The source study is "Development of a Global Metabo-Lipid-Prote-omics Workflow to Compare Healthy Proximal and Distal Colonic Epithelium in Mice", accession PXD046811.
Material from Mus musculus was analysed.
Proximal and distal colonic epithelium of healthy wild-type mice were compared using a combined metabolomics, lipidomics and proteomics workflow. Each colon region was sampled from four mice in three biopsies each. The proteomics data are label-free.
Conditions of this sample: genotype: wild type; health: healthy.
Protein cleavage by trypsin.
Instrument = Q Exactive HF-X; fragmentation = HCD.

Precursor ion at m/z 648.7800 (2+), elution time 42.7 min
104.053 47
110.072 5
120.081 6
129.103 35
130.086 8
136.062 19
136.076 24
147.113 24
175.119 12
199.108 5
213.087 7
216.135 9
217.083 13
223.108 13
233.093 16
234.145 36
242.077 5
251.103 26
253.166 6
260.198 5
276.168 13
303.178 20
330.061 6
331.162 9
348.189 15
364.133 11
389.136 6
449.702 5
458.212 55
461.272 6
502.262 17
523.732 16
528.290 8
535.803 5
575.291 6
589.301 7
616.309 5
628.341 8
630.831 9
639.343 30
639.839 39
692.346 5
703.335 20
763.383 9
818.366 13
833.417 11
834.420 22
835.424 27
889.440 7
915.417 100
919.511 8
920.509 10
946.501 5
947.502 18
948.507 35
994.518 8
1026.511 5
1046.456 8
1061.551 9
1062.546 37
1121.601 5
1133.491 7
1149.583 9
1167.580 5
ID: YSMPDNSPETR
Estimated confidence: 99%
Alternative assignments: n/a
Elemental formula: C53H81N15O21S | Theoretical neutral mass: 1295.5452 Da | Intensity explained: 42% | Backbone bonds with an ion: 9 of 10 | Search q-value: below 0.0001 | Source protein: Tensin-1 (Tns1, E9Q0S6) | Location: 1593-1603 | Species: Mus musculus | Observed mass: 1295.545 Da
Annotation:
mz,ion
104.053,M immonium
136.076,Y immonium
175.119,y(1)
213.087,PD internal
223.108,a(2)
233.093,b(2)-H2O
251.103,b(2)
276.168,y(2)
364.133,b(3)-H2O
449.702,y(8)-NH3^2+
458.212,y(8)^2+
502.262,y(4)
523.732,y(9)^2+
589.301,y(5)
703.335,y(6)
818.366,y(7)
915.417,y(8)
1046.456,y(9)
1133.491,y(10)
Probably co-isolated: LREYEAALNSK, charge 2, m/z 647.34; its peaks: y(1) 147.113, y(2) 234.145, y(3) 348.189, y(4) 461.272, b(7) 833.417, b(8) 946.501